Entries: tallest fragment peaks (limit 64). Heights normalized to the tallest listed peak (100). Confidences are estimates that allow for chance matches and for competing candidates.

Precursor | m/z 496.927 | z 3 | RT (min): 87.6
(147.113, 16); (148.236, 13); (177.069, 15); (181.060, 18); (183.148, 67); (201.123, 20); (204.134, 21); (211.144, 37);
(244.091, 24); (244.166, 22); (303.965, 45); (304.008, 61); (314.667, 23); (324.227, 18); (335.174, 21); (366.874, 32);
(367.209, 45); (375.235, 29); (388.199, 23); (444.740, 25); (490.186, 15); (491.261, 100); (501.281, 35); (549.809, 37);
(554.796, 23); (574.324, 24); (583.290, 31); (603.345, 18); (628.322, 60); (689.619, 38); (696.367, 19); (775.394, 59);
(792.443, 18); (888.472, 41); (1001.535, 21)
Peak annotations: 147.113 [y1+]; 204.134 [y2+]; 335.174 [y3+]; 491.261 [y5+]; 628.322 [y6+]; 314.667 [y6++]; 775.394 [y7+]; 388.199 [y7++]; 888.472 [y8+]; 444.740 [y8++]; 501.281 [y9++]; 549.809 [y10++]; 366.874 [y10+++]; 244.091 [b2+]; 583.290 [b5-H2O+]; 696.367 [b6-H2O+]; 183.148 [PI-CO internal]; 211.144 [PI internal]; 324.227 [PII internal]
Candidates, best first:
* QDFPIIFHGVMGK: 99%
Monoisotopic mass: 1487.7595 Da; Backbone bonds with an ion: 10 of 12; Species: Bos taurus; Neutral mass: 1487.759 Da; Order not fixed by the main ion series: Q1-D2, G9-V10

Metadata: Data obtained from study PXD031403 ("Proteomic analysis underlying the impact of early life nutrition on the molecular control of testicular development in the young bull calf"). Sampled organism(s): Bos taurus. Sample details: material: testes parenchyma. The proteins were cleaved with trypsin. The peptide ions were fragmented by HCD; the mass spectrometer was Q Exactive.